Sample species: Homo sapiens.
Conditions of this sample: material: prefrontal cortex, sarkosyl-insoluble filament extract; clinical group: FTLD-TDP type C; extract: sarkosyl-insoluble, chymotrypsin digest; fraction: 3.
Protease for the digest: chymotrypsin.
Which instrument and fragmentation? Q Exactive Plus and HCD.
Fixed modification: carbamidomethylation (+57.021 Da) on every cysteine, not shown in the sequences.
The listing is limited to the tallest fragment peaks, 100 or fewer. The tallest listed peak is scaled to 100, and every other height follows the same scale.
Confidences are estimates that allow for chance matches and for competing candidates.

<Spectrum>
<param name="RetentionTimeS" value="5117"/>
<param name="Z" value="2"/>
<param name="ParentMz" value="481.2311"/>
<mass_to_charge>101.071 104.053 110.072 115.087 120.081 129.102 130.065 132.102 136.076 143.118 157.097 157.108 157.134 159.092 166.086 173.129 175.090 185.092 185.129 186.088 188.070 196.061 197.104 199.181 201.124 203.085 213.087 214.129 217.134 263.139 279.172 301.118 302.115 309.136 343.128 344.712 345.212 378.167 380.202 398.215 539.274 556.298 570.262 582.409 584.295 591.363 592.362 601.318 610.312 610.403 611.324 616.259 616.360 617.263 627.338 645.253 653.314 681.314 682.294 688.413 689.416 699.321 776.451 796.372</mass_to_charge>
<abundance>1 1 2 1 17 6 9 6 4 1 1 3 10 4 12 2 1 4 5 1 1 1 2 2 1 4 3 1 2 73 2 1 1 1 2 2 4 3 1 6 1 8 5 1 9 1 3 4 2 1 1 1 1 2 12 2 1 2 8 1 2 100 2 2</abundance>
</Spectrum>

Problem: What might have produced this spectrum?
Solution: RGPSWDPF (prob. 99%)

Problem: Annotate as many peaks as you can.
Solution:
imm. F	120.081
int(PS-CO)	157.097
imm. W	159.092
y1	166.086
int(PS)	185.092
b2-NH3	197.104
int(DP)	213.087
b2	214.129
y2	263.139
int(WD)	302.115
y3	378.167
b4-H2O	380.202
b4	398.215
a5	556.298
b5	584.295
b6-H2O	681.314
b6-NH3	682.294
b6	699.321
b7	796.372

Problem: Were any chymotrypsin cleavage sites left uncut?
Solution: Total missed: 1 (after W5).

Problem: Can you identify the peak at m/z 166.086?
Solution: The ion y1 accounts for m/z 166.086: the last residue (F), charge 1+.

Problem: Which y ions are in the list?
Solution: y1, y2 and y3.

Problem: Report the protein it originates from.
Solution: Heat shock protein beta-1 (HSPB1, P04792), residues 12 to 19.